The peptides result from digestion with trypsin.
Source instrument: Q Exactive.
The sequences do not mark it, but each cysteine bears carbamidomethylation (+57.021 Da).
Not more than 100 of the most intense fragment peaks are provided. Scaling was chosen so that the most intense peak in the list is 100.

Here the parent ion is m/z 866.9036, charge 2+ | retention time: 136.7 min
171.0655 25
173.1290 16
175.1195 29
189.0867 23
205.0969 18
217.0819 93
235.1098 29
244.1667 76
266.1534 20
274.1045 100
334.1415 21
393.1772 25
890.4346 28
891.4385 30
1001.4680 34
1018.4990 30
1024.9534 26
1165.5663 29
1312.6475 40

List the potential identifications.
SEGFFFQFDAQGQPK (prob. 0.99)

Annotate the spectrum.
{"b(3)": 274.1045, "b(2)": 217.0819, "y(2)": 244.1667, "y(11)": 1312.6475, "y(9)-NH3": 1001.4680, "y(9)": 1018.4990, "y(8) isotope": 891.4385, "y(10)": 1165.5663, "y(8)": 890.4346, "a(2)": 189.0867, "EGF internal": 334.1415, "GF internal": 205.0969}

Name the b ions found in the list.
b2 and b3.

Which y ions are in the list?
y2, y8, y9, y10 and y11.